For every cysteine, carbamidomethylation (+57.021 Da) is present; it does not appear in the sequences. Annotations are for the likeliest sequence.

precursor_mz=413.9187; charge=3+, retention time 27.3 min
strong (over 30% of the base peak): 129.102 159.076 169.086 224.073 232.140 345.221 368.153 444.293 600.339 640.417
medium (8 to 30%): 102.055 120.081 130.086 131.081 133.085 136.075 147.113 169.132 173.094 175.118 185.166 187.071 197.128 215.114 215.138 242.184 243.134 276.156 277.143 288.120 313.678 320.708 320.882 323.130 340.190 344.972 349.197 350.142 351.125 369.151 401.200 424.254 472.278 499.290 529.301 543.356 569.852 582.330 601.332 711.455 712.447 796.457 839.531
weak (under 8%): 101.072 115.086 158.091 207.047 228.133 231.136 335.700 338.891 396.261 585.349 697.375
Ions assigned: y1 (175.118) | y2 (232.140) | y3 (345.221) | y4 (444.293) | y5 (543.356) | y6 (640.417) | y6++ (320.708) | y7 (711.455) | y8 (839.531) | y11++ (569.852) | b2 (159.076) | b3 (288.120) | b4 (401.200) | b5 (529.301) | b6 (600.339) | b7 (697.375) | b7++ (349.197) | b8 (796.457) | y1-NH3 (158.091) | y2-NH3 (215.114) | b6-H2O (582.330) | b7-H2O++ (340.190) | a2 (131.081) | internal PV-CO (169.132) | internal GE (187.071) | internal PV (197.128) | internal EL-CO (215.138) | internal LK (242.184) | internal EL (243.134) | internal KAPV (396.261) | imm E (102.055)
Sequence: TGELKAPVVIGR - 0.99
Molecular formula: C55H98N16O16
Error: -0.3 ppm
Matched intensity: 56%
Backbone bonds with an ion: 11 of 11
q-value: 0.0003
Source protein: Urocanate hydratase (hutU, P25503)
Protein positions: 427-438
Precursor neutral mass: 1238.734 Da
Order taken from the database: none

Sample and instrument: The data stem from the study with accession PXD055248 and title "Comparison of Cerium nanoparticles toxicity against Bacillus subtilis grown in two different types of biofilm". In terms of species, the sample is from Bacillus subtilis. Conditions of this sample: strain: NCIB3610. Protease used: trypsin. Spectrometer: Q Exactive.